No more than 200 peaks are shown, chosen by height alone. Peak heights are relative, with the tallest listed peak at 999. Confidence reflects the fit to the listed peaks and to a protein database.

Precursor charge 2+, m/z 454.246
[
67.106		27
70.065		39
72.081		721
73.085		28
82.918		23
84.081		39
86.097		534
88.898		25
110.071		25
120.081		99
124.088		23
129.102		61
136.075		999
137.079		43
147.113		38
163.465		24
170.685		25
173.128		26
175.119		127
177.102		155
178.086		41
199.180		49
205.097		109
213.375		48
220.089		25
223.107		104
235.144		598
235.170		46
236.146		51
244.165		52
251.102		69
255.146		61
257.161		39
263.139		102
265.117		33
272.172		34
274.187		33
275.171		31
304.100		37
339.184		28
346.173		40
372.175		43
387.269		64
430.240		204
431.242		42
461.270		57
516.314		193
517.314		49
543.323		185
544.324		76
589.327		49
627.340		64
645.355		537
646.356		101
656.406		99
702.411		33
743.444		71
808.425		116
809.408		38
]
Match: VYEELVR
Estimated confidence: almost certain
Alternative assignments: -
Chemical formula: C41H66N10O13
Calculated mass: 906.4811 Da
Cleavages seen: 6 of 6
Measured neutral mass: 906.477 Da
Order not fixed by the main ion series: none
Assigned peaks: {"175.119": "y1 +R", "274.187": "y2 +V", "387.269": "y3 +L", "516.314": "y4 +E", "645.355": "y5 +E", "808.425": "y6 +Y", "263.139": "b2 +VY", "257.161": "y2-NH3", "627.340": "y5-H2O", "235.144": "a2", "372.175": "int(EEL)", "72.081": "imm(V)", "86.097": "imm(L/I)", "136.075": "imm(Y)", "73.085": "imm(V)+i", "137.079": "imm(Y)+i", "236.146": "a2+i", "517.314": "y4+i", "646.356": "y5+i"}

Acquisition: The sample comes from Maribacter sp. MAR_2009_72. Cells pelleted, bead-beating lysis, short SDS-PAGE run, in-gel trypsin digestion, C18 desalting; EASY-nLC 1200 with self-packed C18 column, 85 min gradient, Q Exactive HF data-dependent top 15 acquisition, label-free quantification. Conditions of this sample: strain: MAR_2009_72 (DSM 29384); material: cells; medium: HaHa_100V with 0.3 g/L casamino acids; treatment: galactose; dose: 2 g/L; time: harvest at OD600 0.25. Peptides were produced with trypsin as the protease. Peptides were fragmented with HCD and the spectra were recorded on Q Exactive HF.